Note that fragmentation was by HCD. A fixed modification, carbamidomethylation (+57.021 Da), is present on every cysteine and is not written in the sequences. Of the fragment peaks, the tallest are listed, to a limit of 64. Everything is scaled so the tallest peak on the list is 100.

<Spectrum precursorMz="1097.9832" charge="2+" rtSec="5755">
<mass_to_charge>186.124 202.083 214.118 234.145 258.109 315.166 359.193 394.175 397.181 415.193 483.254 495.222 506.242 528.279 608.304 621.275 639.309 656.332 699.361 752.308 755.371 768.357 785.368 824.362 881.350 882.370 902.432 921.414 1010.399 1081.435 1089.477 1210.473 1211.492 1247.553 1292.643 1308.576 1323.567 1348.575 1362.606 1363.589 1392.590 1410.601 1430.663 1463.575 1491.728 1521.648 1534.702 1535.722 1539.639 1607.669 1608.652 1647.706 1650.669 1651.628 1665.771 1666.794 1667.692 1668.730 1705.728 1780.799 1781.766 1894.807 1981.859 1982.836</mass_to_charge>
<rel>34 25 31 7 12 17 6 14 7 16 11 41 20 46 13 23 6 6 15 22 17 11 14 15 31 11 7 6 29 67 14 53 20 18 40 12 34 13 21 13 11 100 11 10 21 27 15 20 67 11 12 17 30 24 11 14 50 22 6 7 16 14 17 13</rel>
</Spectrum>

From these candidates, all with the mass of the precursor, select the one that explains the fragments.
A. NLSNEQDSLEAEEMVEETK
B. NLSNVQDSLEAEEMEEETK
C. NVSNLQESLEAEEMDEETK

Answer: C (NVSNLQESLEAEEMDEETK). b and y ions with a match: 2 for A, 6 for B and 19 for C.

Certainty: secure, 99%
Fragment matches: y4 at 506.24, y5 at 621.28, y6 at 752.31, y7 at 881.35, y8 at 1010.40, y9 at 1081.44, y10 at 1210.47, y11 at 1323.57, y12 at 1410.60, y13 at 1539.64, y14 at 1667.69, y15 at 1780.80, y16 at 1894.81, y17 at 1981.86, b2 at 214.12, b4 at 415.19, b5 at 528.28, b6 at 656.33, b7 at 785.37, y3-H2O at 359.19, y12-H2O at 1392.59, y13-H2O at 1521.65, y14-NH3 at 1650.67, y15-NH3++ at 882.37, b4-H2O at 397.18, b6-NH3 at 639.31, b7-NH3 at 768.36, a2 at 186.12, prec-NH3++ at 1089.48, int. SN at 202.08, int. QE at 258.11, int. SNL at 315.17